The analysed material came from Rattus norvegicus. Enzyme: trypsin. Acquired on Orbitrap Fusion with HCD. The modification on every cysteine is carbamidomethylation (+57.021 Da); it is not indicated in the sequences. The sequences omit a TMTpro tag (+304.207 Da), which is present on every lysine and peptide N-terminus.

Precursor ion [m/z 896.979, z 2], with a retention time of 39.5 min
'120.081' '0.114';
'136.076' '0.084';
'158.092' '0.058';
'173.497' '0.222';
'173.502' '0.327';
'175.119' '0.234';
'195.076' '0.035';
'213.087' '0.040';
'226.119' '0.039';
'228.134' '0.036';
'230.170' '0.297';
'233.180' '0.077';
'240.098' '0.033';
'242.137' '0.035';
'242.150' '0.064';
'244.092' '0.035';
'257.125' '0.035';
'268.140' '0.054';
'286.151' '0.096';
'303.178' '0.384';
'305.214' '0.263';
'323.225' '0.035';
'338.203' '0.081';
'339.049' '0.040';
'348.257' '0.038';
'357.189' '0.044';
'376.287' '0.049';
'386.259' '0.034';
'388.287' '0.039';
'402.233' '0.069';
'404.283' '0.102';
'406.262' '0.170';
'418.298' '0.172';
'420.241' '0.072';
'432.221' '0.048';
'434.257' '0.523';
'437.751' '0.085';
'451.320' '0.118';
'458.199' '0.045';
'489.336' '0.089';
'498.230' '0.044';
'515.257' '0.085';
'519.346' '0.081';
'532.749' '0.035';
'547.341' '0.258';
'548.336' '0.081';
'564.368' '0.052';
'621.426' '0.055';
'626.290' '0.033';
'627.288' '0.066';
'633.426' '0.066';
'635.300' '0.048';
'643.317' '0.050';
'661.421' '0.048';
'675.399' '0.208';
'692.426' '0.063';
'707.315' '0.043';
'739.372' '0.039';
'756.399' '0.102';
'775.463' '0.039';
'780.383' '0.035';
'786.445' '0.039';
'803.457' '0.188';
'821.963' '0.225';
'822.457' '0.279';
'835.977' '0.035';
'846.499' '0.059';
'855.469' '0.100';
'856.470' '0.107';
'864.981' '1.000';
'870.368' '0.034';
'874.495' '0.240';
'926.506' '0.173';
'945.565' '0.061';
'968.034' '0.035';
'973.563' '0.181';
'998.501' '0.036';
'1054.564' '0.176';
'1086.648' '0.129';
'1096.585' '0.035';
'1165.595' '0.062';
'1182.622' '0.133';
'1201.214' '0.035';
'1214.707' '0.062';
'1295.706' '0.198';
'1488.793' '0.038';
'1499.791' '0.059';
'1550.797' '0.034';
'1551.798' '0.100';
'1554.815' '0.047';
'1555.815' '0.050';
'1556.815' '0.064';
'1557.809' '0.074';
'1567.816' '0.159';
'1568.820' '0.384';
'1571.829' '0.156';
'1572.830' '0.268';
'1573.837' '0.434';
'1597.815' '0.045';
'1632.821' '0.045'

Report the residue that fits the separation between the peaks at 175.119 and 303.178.
Measured gap 128.059 versus residue mass 128.059: a match to glutamine (Q).

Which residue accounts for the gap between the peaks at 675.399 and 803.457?
Taking the difference yields 128.058, in agreement with glutamine (Q), residue mass 128.059.

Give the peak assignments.
175.119 -> y1 | 303.178 -> y2 | 432.221 -> y3 | 707.315 -> y5 | 434.257 -> b1 | 547.341 -> b2 | 675.399 -> b3 | 803.457 -> b4 | 874.495 -> b5 | 973.563 -> b6 | 1086.648 -> b7 | 1214.707 -> b8 | 158.092 -> y1-NH3 | 286.151 -> y2-NH3 | 515.257 -> y4-CH4SO | 643.317 -> y5-CH4SO | 756.399 -> y6-CH4SO | 855.469 -> y7-CH4SO | 926.506 -> y8-CH4SO | 1054.564 -> y9-CH4SO | 1182.622 -> y10-CH4SO | 1295.706 -> y11-CH4SO | 406.262 -> a1 | 519.346 -> a2 | 775.463 -> a4 | 846.499 -> a5 | 945.565 -> a6 | 864.981 -> parent-CH4SO^2 | 305.214 -> cleaved tag | 856.470 -> y7-CH4SO iso1

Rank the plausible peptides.
* ELQQAVLQM(+15.99)EQR: 99%

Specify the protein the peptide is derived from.
Nucleobindin-1 (Nucb1, Q63083), residues 387 to 398.

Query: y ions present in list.
y1, y2, y3 and y5.

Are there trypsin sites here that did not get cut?
No missed sites.